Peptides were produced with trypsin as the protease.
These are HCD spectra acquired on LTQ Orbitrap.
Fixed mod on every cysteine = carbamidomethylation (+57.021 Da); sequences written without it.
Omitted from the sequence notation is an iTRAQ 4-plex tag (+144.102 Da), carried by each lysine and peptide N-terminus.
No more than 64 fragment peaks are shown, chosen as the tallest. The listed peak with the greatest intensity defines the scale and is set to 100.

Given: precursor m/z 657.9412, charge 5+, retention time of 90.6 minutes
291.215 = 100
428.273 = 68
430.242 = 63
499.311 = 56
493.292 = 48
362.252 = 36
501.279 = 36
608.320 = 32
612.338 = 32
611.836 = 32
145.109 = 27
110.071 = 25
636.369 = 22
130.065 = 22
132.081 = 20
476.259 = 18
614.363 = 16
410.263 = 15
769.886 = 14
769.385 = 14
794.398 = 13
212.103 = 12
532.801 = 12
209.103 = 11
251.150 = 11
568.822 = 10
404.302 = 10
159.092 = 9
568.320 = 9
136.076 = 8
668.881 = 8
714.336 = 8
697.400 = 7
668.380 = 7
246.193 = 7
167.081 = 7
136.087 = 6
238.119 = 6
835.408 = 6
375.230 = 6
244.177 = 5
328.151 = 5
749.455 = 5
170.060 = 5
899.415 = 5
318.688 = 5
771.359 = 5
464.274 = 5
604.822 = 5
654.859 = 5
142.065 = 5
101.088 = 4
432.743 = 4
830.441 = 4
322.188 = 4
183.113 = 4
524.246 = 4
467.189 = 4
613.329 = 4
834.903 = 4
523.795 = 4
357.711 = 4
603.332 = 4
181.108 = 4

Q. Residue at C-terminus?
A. K = lysine.

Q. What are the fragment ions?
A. {"110.071": "imm. H", "145.109": "intact tag", "181.108": "AH-CO internal", "209.103": "AH internal", "212.103": "PN internal", "244.177": "b1", "251.150": "LH internal", "291.215": "y1", "318.688": "y4^2", "322.188": "LHA internal", "375.230": "y5^2", "410.263": "y2-H2O", "428.273": "y2", "430.242": "b3", "432.743": "y6^2", "467.189": "HVDD internal", "476.259": "y7^2", "499.311": "y3", "501.279": "b4", "523.795": "y8-H2O^2", "532.801": "y8^2", "568.320": "y9^2", "568.822": "y9^2+i", "604.822": "b11^2", "611.836": "y10^2", "612.338": "y10^2+i", "614.363": "b5", "636.369": "y4", "668.380": "y11^2", "668.881": "y11^2+i", "697.400": "b6-H2O", "749.455": "y5", "769.385": "b14^2", "769.886": "b14^2+i", "830.441": "b7", "834.903": "b15^2", "835.408": "b15^2+i"}

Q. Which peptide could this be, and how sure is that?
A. VADALTN(deam)AVAHVDDMPNALSALSDLHAHK
Certainty: 98%